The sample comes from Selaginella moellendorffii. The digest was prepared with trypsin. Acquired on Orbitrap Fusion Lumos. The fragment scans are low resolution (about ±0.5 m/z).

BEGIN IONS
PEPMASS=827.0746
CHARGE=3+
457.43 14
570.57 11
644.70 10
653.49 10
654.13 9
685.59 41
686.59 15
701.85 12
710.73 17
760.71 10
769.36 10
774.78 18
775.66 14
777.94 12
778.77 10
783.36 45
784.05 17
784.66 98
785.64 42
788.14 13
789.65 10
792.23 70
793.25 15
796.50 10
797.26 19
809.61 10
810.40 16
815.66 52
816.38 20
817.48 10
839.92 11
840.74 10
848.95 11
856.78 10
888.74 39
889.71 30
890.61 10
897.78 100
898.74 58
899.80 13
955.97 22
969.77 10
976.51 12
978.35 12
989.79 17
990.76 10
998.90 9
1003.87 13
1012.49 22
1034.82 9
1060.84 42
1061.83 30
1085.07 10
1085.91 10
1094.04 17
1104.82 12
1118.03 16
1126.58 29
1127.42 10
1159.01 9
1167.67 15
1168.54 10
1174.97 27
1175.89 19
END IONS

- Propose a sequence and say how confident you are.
  LDGDKPYVTDNSNYIVDLYFK (almost certain)

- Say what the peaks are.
  897.78  y7
784.66  y6
792.23  b14^2
898.74  y7 iso1
785.64  y6 iso1
1060.84  y8
685.59  y5
888.74  b8
1061.83  y8 iso1
1174.97  y9 or y20-H2O^2
989.79  b9
710.73  b13^2
686.59  y5 iso1
457.43  y3
1104.82  b10
570.57  y4
653.49  b12^2
789.65  b7
990.76  b9 iso1
644.70  b12-H2O^2

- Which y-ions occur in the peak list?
  y3, y4, y5, y6, y7 and y8.

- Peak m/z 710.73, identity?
  The peak at m/z 710.73 is the ion b13^2, which here means the first 13 residues (LDGDKPYVTDNSN), charge 2+.